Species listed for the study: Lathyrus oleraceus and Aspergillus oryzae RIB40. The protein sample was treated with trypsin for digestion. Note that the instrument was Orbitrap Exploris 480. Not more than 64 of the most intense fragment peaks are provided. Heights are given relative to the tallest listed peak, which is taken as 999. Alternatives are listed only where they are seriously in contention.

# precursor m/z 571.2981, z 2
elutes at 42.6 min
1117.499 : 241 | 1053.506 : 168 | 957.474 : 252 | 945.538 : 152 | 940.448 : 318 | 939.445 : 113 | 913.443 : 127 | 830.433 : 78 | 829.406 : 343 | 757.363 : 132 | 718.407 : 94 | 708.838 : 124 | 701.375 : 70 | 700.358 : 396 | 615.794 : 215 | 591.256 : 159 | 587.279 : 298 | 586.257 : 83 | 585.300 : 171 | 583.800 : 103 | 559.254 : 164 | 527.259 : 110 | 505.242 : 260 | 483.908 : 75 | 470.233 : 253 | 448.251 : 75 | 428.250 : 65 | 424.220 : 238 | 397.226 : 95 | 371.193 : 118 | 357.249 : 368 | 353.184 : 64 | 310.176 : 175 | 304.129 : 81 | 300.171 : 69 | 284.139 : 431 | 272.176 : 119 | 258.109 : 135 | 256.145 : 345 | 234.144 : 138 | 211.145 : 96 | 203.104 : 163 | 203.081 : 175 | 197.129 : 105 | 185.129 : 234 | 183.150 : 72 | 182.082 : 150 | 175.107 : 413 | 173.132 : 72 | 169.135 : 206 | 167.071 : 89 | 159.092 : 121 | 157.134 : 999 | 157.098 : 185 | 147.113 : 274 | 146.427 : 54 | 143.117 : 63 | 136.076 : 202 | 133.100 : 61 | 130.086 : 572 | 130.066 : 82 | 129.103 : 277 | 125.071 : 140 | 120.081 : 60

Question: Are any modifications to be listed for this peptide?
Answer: Nope.

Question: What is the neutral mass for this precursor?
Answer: It is 1140.582 Da, since (m/z − 1.00728) × 2 gives that value.

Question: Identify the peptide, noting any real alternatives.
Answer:
1. AIQELYNYK (0.99)

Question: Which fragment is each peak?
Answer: y1 147.11, y2 310.18, y3 424.22, y4 587.28, y5 700.36, y6 829.41, y7 957.47, b2 185.13, y1-H2O 129.10, y1-NH3 130.09, y7-H2O 939.45, y7-NH3 940.45, y7-H2O²⁺ 470.23, y8-NH3 1053.51, y8-NH3²⁺ 527.26, a2 157.13, internal QE 258.11, internal IQE-H2O 353.18, internal IQE 371.19, imm(Y) 136.08

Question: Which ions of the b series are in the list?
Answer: b2.

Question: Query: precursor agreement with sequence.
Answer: The calculated m/z is 571.2980, so the error is +0.1 ppm.